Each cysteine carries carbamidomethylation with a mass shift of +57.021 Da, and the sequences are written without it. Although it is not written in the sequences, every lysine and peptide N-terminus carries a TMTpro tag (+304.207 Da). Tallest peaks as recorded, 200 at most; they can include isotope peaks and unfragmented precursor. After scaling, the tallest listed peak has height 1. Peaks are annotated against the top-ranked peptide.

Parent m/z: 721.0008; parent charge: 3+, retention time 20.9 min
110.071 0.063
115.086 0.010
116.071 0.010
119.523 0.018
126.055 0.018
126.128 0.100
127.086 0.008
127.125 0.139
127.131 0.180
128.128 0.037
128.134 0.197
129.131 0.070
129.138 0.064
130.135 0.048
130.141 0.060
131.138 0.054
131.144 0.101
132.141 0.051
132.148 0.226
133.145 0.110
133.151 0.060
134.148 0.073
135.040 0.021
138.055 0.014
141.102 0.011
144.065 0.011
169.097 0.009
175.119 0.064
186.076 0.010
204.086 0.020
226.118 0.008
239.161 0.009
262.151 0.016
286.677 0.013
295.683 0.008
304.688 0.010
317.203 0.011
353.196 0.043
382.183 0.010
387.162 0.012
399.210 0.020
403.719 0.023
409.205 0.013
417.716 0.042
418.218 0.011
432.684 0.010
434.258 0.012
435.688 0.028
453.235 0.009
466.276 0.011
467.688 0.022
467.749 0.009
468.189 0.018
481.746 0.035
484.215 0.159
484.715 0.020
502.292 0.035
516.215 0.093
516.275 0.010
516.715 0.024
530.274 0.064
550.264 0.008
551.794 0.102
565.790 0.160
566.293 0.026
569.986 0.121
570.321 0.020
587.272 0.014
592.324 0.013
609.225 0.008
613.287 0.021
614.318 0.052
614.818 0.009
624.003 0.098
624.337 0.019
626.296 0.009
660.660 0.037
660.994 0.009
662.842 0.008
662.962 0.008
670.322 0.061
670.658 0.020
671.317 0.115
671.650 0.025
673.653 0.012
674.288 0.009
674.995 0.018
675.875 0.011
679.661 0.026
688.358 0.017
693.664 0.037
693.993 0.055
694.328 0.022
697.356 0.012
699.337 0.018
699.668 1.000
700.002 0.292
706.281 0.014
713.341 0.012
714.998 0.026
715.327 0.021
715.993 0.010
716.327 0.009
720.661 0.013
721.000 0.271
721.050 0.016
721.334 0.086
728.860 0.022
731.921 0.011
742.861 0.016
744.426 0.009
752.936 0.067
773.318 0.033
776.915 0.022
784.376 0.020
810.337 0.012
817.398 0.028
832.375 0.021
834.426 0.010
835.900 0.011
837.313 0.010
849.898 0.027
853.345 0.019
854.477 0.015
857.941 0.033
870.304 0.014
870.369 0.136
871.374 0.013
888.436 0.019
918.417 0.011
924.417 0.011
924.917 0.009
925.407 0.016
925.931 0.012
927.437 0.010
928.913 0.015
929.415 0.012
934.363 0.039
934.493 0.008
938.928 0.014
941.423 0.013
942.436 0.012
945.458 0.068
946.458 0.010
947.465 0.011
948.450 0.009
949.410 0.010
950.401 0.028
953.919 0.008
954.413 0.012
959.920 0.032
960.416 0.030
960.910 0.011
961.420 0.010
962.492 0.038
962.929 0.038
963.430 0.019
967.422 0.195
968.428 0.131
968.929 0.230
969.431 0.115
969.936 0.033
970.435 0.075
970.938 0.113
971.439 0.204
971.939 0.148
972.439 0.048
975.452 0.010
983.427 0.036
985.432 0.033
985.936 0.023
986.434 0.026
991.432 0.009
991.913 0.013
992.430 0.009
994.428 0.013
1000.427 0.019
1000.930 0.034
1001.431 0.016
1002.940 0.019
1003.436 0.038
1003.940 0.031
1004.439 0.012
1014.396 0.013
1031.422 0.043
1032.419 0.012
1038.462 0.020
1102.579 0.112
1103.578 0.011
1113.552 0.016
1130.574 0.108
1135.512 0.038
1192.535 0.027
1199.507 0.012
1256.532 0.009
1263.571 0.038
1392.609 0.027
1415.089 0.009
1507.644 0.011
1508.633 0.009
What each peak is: 110.071 imm. H, 126.128 reporter, 127.125 reporter, 127.131 reporter, 128.128 reporter, 128.134 reporter, 129.131 reporter, 129.138 reporter, 130.135 reporter, 130.141 reporter, 131.138 reporter, 131.144 reporter, 132.141 reporter, 132.148 reporter, 133.145 reporter, 133.151 reporter, 134.148 reporter, 175.119 y1, 226.118 int. AGP, 262.151 y2, 286.677 b2-H2O++, 295.683 b2++, 353.196 b3++, 382.183 y3-NH3, 399.210 y3, 409.205 b4-NH3++, 417.716 b4++, 418.218 b4++ iso1, 434.258 b1, 435.688 y7-CH4SO++, 453.235 b5++, 467.688 y7++, 468.189 y7++ iso1, 481.746 b6++, 484.215 y8-CH4SO++, 484.715 y8-CH4SO++ iso1, 516.215 y8++, 516.715 y8++ iso1, 530.274 b7++, 565.790 b8++, 566.293 b8++ iso1, 613.287 y5-CH4SO, 614.318 b9++, 614.818 b9++ iso1, 662.842 b10++, 688.358 b3-NH3, 699.668 parent-CH4SO+++, 700.002 parent-CH4SO+++ iso1, 714.998 parent-H2O+++, 715.327 parent-H2O+++ iso1, 721.000 parent+++, 721.334 parent+++ iso1, 742.861 b11++, 773.318 y6-CH4SO, 817.398 b4-NH3, 834.426 b4, 837.313 y6, 870.369 y7-CH4SO, 871.374 y7-CH4SO iso1, 888.436 b5-NH3, 934.363 y7, 934.493 a6, 941.423 b14-H2O++, 945.458 b6-NH3, 946.458 b6-NH3 iso1, 947.465 b6-NH3 iso2, 962.492 b6, 967.422 y8-CH4SO, 968.428 y8-CH4SO iso1, 969.431 y8-CH4SO iso2, 970.435 y8-CH4SO iso3, 985.432 b15-NH3++, 985.936 b15-NH3++ iso1, 986.434 b15-NH3++ iso2, 1014.396 y8-NH3, 1031.422 y8, 1032.419 y8 iso1, 1038.462 y9-CH4SO, 1102.579 a8, 1103.578 a8 iso1, 1113.552 b8-NH3, 1130.574 b8, 1135.512 y10-CH4SO, 1192.535 y11-CH4SO, 1199.507 y10, 1256.532 y11, 1263.571 y12-CH4SO, 1392.609 y13-CH4SO, 1507.644 y14-CH4SO
Peptide call: ERDEAGPAPPCM(+15.99)MHSR - 50%; ERDEAGPAPPCMM(+15.99)HSR - 45%
The doubt is over which residue is modified.
Source protein: Tubulointerstitial nephritis antigen-like (TINAGL1, Q9GZM7)
Residues: 299-314

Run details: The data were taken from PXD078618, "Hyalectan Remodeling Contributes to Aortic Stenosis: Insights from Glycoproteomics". The specimen is from Homo sapiens. Guanidine HCl extracts of valve leaflets; reduction, alkylation, trypsin/LysC digestion, C18 cleanup, TMTpro 16plex labelling, HILIC-Z glycopeptide enrichment into 16 fractions; nanoLC C18 on Orbitrap Ascend with HCD-alt-EThcD. Experimental condition: material: aortic valve leaflet; extract: guanidine HCl extract, glycopeptide enriched (HILIC-Z); multiplexed groups: control valve, noncalcified and calcified regions of diseased valve, pooled reference. Digestion enzyme: trypsin. How were the spectra acquired? On Orbitrap Ascend, using HCD.